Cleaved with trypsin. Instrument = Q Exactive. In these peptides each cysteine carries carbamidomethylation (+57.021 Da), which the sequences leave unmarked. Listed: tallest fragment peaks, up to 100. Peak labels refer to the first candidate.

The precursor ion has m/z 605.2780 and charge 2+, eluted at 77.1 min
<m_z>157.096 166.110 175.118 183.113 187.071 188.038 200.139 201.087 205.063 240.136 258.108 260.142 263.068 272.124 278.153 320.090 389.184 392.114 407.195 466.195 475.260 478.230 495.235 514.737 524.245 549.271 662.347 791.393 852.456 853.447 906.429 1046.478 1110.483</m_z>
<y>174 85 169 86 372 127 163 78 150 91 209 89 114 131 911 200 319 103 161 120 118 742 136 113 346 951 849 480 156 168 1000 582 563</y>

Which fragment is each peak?
278.153: y2
407.195: y3
478.230: y4
549.271: y5
662.347: y6
791.393: y7
906.429: y8
1110.483: y10
157.096: b2
260.142: y2-H2O
389.184: y3-H2O
1046.478: y10-CH4SO
240.136: b3-CH4SO
201.087: int AE
205.063: int GM[Oxidation]
263.068: int M[Oxidation]D
272.124: int AAE
320.090: int GM[Oxidation]D
392.114: int M[Oxidation]DE

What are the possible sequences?
VGM[Oxidation]DELAAEMK, confident

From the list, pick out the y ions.
y2, y3, y4, y5, y6, y7, y8 and y10.

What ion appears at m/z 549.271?
Ion: y5. m/z: 549.271. Corresponds to the last 5 residues (AAEMK), charge 1+.

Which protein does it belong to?
Large ribosomal subunit protein uL1 (rplA, Q9HWC6), residues 95 to 105.